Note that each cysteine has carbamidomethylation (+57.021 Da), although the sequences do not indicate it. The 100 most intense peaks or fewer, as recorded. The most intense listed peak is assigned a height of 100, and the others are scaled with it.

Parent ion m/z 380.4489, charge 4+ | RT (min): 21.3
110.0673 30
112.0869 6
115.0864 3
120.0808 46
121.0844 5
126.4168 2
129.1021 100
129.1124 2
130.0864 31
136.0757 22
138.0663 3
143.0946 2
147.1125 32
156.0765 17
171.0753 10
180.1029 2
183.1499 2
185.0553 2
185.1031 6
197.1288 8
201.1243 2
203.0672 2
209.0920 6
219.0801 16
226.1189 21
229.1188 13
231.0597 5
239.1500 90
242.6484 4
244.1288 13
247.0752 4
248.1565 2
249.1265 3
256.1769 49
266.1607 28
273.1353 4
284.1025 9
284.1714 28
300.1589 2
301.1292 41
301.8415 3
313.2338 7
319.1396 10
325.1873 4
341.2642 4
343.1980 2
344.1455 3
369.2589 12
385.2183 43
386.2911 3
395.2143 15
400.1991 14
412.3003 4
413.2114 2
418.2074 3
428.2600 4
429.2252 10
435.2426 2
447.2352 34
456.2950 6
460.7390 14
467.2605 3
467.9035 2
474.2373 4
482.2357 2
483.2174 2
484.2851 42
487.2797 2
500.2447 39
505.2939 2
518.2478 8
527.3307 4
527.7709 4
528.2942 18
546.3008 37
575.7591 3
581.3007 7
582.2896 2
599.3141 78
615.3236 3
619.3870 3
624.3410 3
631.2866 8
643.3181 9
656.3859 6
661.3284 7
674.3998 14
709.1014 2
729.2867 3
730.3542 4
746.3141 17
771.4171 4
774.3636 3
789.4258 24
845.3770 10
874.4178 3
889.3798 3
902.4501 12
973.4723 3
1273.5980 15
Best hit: VRLDDMDKVYHK, 0.99
Formula: C66H107N19O20S
Monoisotopic mass: 1517.7660 Da
Precursor mass error: +0.3 ppm
Matched intensity: 79%
Bonds covered: 10 of 11
Organism: Sordaria macrospora
Residues the ladder does not order: V1-R2
Marked peaks: 147.1125 y1, 284.1714 y2, 447.2352 y3, 546.3008 y4, 674.3998 y5, 789.4258 y6, 395.2143 y6++, 460.7390 y7++, 518.2478 y8++, 575.7591 y9++, 256.1769 b2, 369.2589 b3, 484.2851 b4, 242.6484 b4++, 599.3141 b5, 300.1589 b5++, 730.3542 b6, 845.3770 b7, 973.4723 b8, 129.1021 y1-H2O, 130.0864 y1-NH3, 266.1607 y2-H2O, 429.2252 y3-H2O, 528.2942 y4-H2O, 771.4171 y6-H2O, 902.4501 y7-H2O, 239.1500 b2-NH3, 120.0808 b2-NH3++, 467.2605 b4-NH3, 581.3007 b5-H2O, 582.2896 b5-NH3, 527.7709 b9-H2O++, 341.2642 a3, 456.2950 a4, 201.1243 int. LD-CO, 203.0672 int. DD-CO, 219.0801 int. DM-CO, 229.1188 int. LD, 231.0597 int. DD, 244.1288 int. DK, 247.0752 int. DM, 273.1353 int. YH-CO, 301.1292 int. YH, 343.1980 int. DKV, 344.1455 int. LDD, 385.2183 int. RLD, 400.1991 int. VYH, 474.2373 int. MDKV, 500.2447 int. RLDD, 112.0869 immonium R-NH3, 129.1124 immonium R, 136.0757 immonium Y

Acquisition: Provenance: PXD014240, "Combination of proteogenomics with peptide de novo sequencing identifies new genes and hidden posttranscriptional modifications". Sample origin: Sordaria macrospora. Conditions of this sample: strain: R19027 (wild type); genotype: wild type; genome: PRJNA391581; material: mycelium; time: 7 days; medium: BMM liquid medium; method: trypsin digestion, pH 8. Digestion: trypsin.